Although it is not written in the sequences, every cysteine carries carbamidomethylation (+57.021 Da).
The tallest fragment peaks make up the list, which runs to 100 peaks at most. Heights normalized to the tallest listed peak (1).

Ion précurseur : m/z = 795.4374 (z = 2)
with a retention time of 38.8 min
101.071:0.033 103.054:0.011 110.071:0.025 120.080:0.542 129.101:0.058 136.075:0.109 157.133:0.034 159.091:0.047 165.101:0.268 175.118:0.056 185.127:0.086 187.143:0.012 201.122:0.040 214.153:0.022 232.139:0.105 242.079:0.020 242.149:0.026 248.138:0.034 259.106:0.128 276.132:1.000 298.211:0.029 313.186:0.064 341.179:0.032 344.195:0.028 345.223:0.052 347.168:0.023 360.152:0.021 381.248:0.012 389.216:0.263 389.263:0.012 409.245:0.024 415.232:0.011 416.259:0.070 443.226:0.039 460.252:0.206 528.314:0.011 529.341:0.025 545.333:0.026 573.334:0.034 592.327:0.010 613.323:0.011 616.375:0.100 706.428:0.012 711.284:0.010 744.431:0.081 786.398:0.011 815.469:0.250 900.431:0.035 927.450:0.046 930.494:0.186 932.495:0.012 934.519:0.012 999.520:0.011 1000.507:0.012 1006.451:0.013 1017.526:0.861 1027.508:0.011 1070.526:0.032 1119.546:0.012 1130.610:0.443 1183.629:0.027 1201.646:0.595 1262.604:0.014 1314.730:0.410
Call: FQIAISDAQSLALGR
Certainty: 99%
Explained intensity: 86%
Bond coverage: 13 of 14
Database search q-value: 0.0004
Taxon: Vibrio cholerae
Residues the ladder does not order: F1-Q2
What each peak is: 175.118: y1; 232.139: y2; 345.223: y3; 416.259: y4; 529.341: y5; 616.375: y6; 744.431: y7; 815.469: y8; 930.494: y9; 1017.526: y10; 1130.610: y11; 1201.646: y12; 1314.730: y13; 276.132: b2; 389.216: b3; 460.252: b4; 573.334: b5; 999.520: y10-H2O; 1000.507: y10-NH3; 1183.629: y12-H2O; 592.327: y12-H2O²⁺; 259.106: b2-NH3; 443.226: b4-NH3; 248.138: a2; 157.133: IA-CO internal; 185.127: IA internal; 201.122: IS internal; 214.153: QI-CO internal; 242.149: QI internal; 298.211: IAI internal; 313.186: QIA internal; 101.071: Q immonium; 120.080: F immonium

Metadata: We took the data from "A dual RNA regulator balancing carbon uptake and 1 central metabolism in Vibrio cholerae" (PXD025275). The material is from Vibrio cholerae O1 biovar El Tor str. N16961. The sample: material: cell lysate immunoprecipitate; genotype: wild type with empty vector control; treatment: anti-FLAG pull-down; medium: LB; time: mid-log phase. The protease used was trypsin. Fragmentation was carried out by HCD, with Q Exactive Plus as the instrument.